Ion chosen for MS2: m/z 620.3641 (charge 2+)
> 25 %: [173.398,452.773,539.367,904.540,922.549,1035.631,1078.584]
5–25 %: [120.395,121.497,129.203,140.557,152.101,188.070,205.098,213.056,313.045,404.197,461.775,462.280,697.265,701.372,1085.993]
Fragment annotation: 205.098 = y1; 452.773 = b9-H2O(2+); 461.775 = b9(2+); 462.280 = b9(2+) isotope; 539.367 = b5; 701.372 = y6; 904.540 = b9-H2O; 922.549 = b9; 1035.631 = b10
Peptide candidates:
- RVIGLPGQTIW, 0.75
- none of these, 0.25
Measured neutral mass: 1238.714 Da

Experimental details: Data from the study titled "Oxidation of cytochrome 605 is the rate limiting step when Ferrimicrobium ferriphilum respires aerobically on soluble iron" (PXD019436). Source organism: Ferrimicrobium acidiphilum DSM 19497. The sample: run type: fraction series; strain: DSM 19497; material: cells; fraction: basic reverse phase fraction 02. Protease used: trypsin. MS2 spectra: HCD, acquired on Orbitrap Fusion.